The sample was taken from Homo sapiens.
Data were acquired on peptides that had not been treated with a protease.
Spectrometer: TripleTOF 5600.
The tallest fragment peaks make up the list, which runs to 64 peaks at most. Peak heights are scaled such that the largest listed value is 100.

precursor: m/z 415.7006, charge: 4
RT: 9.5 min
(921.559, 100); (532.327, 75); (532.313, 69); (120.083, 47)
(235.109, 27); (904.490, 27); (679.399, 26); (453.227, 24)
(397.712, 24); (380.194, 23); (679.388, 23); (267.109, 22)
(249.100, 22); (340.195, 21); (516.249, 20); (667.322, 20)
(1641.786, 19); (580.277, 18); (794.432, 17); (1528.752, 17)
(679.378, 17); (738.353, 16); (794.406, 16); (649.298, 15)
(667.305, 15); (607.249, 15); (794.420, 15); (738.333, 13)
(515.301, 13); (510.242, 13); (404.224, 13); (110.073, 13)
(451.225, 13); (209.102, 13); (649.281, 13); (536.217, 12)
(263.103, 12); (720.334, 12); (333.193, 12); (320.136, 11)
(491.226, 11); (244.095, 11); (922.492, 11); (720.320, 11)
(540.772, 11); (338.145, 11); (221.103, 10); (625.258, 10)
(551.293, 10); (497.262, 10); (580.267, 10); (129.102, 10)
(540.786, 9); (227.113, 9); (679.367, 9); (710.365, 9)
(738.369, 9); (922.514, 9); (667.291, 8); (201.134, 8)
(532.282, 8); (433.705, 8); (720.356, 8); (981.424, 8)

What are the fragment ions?
ion	m/z
y5	532.327
y6 +F	679.388
y6++	340.195
y7 +D	794.420
y7++	397.712
y8 +Q	922.492
y9++ +A	497.262
y10++ +S	540.772
y14+++	516.249
b3 +LEH	380.194
b4 +A	451.225
b5 +E	580.277
b6 +S	667.305
b7 +A	738.333
b8++ +Q	433.705
b9 +D	981.424
b9++	491.226
y1-H2O	129.102
y5-NH3	515.301
y8-H2O	904.490
y8-NH3++	453.227
y14-H2O	1528.752
b6-H2O	649.298
b7-H2O	720.334
internal HA	209.102
internal DF-CO	235.109
internal QD	244.095
internal EH-H2O	249.100
internal DF	263.103
internal EH	267.109
internal EHA-H2O	320.136
internal EHA	338.145
imm. H	110.073
imm. F	120.083

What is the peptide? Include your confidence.
1. LEHAESAQDFASRAK: almost certain